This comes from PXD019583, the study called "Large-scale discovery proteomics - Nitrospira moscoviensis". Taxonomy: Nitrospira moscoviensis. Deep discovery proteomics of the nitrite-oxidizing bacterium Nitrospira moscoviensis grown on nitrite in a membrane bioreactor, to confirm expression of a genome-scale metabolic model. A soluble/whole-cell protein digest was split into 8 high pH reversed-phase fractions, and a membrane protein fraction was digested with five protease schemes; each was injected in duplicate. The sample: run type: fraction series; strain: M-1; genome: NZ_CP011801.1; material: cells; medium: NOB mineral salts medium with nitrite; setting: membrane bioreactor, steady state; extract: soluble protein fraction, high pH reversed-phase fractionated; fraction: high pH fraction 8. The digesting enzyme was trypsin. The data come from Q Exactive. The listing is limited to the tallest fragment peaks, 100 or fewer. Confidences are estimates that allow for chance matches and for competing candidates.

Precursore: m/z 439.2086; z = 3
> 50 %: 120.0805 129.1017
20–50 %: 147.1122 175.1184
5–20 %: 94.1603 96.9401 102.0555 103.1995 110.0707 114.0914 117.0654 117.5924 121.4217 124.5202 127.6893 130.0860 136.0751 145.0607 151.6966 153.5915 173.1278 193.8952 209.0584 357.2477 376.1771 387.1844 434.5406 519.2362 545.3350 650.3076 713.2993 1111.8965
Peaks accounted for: immonium F (120.0805) | y1-H2O (129.1017) | y1 (147.1122) | y3-NH3 (387.1844) | y4 (519.2362) | y1-NH3 (130.0860) | immonium Y (136.0751) | a2 (117.0654) | immonium E (102.0555) | b6 (650.3076) | b2 (145.0607)
Best candidate: GSYKDVFDQEK
Match probability: 0.90
Alternatives: none
Modified residues: none | Chemical formula: C58H86N14O21 | Theoretical neutral mass: 1314.6092 Da | Matched intensity: 57% | Cleavages seen: 4 of 10 | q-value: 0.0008 | Source protein: Uncharacterized protein (NITMOv2_4347, A0A0K2GID2) | Observed mass: 1314.604 Da | Order not shown by the fragments: G1-S2, Y3-V6, D8-E10